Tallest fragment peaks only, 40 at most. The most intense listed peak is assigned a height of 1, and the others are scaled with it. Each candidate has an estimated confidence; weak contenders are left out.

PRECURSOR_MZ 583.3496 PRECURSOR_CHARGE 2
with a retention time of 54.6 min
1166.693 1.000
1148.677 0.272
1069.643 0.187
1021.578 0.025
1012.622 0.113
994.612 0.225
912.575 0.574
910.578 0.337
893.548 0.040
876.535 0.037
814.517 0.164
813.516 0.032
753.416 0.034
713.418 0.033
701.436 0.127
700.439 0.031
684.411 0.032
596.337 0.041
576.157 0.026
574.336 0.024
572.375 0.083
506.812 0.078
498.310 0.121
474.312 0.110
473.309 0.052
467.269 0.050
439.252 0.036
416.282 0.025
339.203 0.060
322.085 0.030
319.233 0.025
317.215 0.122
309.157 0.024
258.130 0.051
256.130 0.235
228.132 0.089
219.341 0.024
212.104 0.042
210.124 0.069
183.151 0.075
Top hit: PGTPLQVGVGLK (99%)
PTMs: none | Precursor mass error: -1.7 ppm | Cleavages seen: 7 of 11 | Residues the ladder does not order: P1-T3, G10-K12
Ion assignments: y3 317.215 | y4 416.282 | y5 473.309 | y6 572.375 | y7 700.439 | y8 813.516 | y9 910.578 | b3 256.130 | y9-NH3 893.548 | y10-NH3 994.612 | a3 228.132 | prec-H2O++ 574.336 | internal-PLQ 339.203

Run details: Peptides were generated by digestion with trypsin. Instrument = impact II.